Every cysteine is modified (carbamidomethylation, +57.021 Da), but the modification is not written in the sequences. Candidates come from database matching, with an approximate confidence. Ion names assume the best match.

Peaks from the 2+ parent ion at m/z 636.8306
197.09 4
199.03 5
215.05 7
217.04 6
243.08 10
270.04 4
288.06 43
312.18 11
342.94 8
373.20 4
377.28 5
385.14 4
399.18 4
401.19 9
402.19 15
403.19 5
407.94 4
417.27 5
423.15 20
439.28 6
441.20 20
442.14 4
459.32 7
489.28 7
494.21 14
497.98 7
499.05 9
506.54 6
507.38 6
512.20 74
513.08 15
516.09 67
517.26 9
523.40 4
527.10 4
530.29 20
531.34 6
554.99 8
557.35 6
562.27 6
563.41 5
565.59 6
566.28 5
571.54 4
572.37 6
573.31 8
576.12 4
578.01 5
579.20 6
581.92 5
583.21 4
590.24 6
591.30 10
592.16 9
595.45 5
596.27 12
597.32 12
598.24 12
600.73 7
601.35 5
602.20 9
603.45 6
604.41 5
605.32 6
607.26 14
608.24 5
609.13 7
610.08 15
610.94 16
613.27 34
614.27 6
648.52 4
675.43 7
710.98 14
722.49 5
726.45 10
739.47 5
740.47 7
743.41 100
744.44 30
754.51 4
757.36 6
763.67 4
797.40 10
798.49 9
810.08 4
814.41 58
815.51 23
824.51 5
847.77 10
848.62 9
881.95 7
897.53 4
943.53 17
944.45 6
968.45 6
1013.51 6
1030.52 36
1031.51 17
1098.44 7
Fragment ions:
y2	288.06
y3	402.19
y6	743.41
y7	814.41
y8	943.53
y9	1030.52
b2	243.08
b4	459.32
b5	530.29
b7	757.36
b10	1098.44
y5-NH3	613.27
y7-NH3	797.40
y9-NH3	1013.51
b3-H2O	312.18
b4-H2O	441.20
b5-H2O	512.20
b9-NH3	968.45
a2	215.05
y9(2+) or y4	516.09
y3 13C	403.19
b4-H2O 13C	442.14
b5-H2O 13C	513.08
b5 13C	531.34
y5-NH3 13C	614.27
y6 13C	744.44
y7 13C	815.51
y8 13C	944.45
y9 13C	1031.51
Possible sequences:
1) EISEAINNNIR: 0.99
Calculated mass: 1271.6470 Da | Share of listed intensity explained: 57% | Neutral mass: 1271.647 Da

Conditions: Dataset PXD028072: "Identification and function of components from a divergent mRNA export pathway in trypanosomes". Taxonomy: Trypanosoma cruzi Dm28c. Sample details: strain: Dm28c; genotype: wild type. The proteins underwent trypsin digestion. The peptides were measured on LTQ Orbitrap XL ETD. Fragment masses are of low resolution, good to about 0.5 m/z.